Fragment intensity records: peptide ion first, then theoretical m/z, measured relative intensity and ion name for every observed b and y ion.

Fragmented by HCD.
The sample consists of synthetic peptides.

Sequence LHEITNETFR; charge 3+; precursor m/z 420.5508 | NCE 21
161.597[1] y2^2
175.119[15] y1
212.121[6] y3^2
247.142[1] b4^2
251.150[21] b2
276.642[2] y4^2
297.666[20] b5^2
322.187[100] y2
333.664[7] y5^2
354.687[4] b6^2
380.193[29] b3
419.209[11] b7^2
423.235[100] y3
469.733[4] b8^2
493.277[47] b4
552.278[47] y4
594.325[21] b5
666.321[25] y5
708.367[23] b6
767.368[1] y6
837.410[7] b7

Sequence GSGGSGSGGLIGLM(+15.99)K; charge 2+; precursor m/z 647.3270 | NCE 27
145.061[15] b2
147.113[58] y1
202.082[13] b3
259.104[25] b4
294.148[24] y2
346.136[28] b5
407.232[12] y3
464.254[100] y4
546.790[17] y12^2
575.300[18] y13^2
577.338[41] y5
747.443[16] y7
804.465[55] y8
830.400[19] b11
891.497[33] y9
948.518[54] y10
1035.550[31] y11

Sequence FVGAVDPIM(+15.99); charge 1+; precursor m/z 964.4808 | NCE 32
166.053[26] y1
247.144[7] b2
279.137[20] y2
304.166[14] b3
375.203[17] b4
376.190[100] y3
474.271[3] b5
491.217[32] y4
589.298[5] b6
590.285[1] y5
686.351[1] b7
718.344[2] y7
799.435[2] b8

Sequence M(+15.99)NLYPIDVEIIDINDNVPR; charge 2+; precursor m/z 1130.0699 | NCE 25
262.086[26] b2
272.172[11] y2
375.170[59] b3
538.233[43] b4
714.353[6] y6
748.370[4] b6
827.437[6] y7
861.457[17] y15^2
942.464[20] y8
942.989[14] y16^2
1055.548[19] y9
1168.632[6] y10
1297.675[17] y11
1396.743[12] y12
1511.770[20] y13
1721.907[100] y15
1884.970[13] y16

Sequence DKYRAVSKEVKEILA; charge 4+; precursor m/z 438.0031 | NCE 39
203.139[60] y2
244.129[35] b2
282.150[22] b4^2
317.669[23] b5^2
359.861[12] b9^3
367.203[47] b6^2
407.193[9] b3
410.719[22] b7^2
435.582[21] b11^3
474.767[55] b8^2
478.596[64] b12^3
508.803[8] y9^2
516.291[37] b13^3
539.288[100] b9^2
563.294[20] b4
588.822[68] b10^2
634.331[39] b5
652.870[73] b11^2
717.391[75] b12^2
733.399[57] b6
773.933[9] b13^2
820.431[38] b7
948.526[29] b8
1077.569[34] b9
1176.637[14] b10